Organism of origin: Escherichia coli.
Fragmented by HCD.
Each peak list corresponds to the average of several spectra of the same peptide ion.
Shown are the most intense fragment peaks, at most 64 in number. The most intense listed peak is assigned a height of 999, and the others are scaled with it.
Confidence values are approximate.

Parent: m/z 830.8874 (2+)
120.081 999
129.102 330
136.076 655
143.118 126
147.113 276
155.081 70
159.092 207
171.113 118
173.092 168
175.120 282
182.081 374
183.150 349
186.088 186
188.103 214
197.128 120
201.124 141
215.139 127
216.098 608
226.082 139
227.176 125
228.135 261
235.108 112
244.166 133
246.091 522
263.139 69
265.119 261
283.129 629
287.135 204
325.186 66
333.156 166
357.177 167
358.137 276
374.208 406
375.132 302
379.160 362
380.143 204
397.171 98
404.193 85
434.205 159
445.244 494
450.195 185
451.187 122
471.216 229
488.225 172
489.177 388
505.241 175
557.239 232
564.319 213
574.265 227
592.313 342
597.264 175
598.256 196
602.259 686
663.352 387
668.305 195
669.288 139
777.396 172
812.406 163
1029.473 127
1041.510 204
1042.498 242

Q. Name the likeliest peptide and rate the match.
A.
- MNENLPLYAFANTY, probability 0.99

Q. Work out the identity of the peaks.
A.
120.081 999 Imm-F
129.102 330 n/a
136.076 655 Imm-Y
143.118 126 n/a
147.113 276 n/a
155.081 70 n/a
159.092 207 n/a
171.113 118 n/a
173.092 168 n/a
175.120 282 n/a
182.081 374 y1
183.150 349 n/a
186.088 186 int AN
188.103 214 int NT-28
197.128 120 n/a
201.124 141 n/a
215.139 127 n/a
216.098 608 int NT
226.082 139 n/a
227.176 125 n/a
228.135 261 int NL
235.108 112 int YA
244.166 133 n/a
246.091 522 b2
263.139 69 n/a
265.119 261 y2-18
283.129 629 y2
287.135 204 int ANT
325.186 66 int NLP
333.156 166 int FAN
357.177 167 int ENL
358.137 276 int NEN
374.208 406 int PLY
375.132 302 b3
379.160 362 y3-18
380.143 204 y3-17
397.171 98 y3
404.193 85 int AFAN
434.205 159 int FANT
445.244 494 int PLYA
450.195 185 y4-18
451.187 122 y4-17
471.216 229 int NENL
488.225 172 n/a
489.177 388 b4
505.241 175 n/a
557.239 232 n/a
564.319 213 n/a
574.265 227 a5
592.313 342 int PLYAF
597.264 175 y5-18
598.256 196 y5-17
602.259 686 b5
663.352 387 int PLYAFA
668.305 195 y6-18
669.288 139 y6-17
777.396 172 n/a
812.406 163 b7
1029.473 127 b9-17
1041.510 204 y9-18
1042.498 242 y9-17

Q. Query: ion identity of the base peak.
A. Peak m/z 120.081 -> Imm-F: the immonium ion of phenylalanine.

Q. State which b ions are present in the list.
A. b2, b3, b4, b5 and b7.